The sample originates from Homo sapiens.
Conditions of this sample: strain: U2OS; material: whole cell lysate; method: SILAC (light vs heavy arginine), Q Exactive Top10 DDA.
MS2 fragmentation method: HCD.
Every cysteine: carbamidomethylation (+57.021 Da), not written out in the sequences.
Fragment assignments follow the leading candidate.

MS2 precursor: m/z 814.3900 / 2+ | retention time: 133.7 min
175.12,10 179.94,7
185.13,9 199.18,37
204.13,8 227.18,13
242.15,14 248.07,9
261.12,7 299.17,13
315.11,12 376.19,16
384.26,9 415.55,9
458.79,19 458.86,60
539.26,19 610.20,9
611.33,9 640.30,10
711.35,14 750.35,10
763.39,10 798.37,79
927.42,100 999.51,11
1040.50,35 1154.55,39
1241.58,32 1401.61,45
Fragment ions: 175.12: y1, 376.19: y3, 539.26: y4, 640.30: y5, 711.35: y6, 798.37: y7, 927.42: y8, 1040.50: y9, 1154.55: y10, 1241.58: y11, 1401.61: y12, 227.18: b2, 199.18: a2, 248.07: int CS
Candidate peptides:
1. LLCSNLESATYSNR (prob. 0.99)
Precursor mass error: -1.1 ppm
Bond coverage: 11 of 13
Protein: Mitochondrial import receptor subunit TOM34 (TOMM34, Q15785)
Position in protein: 220-233
Taxon: Homo sapiens
Order not fixed by the main ion series: S12-N13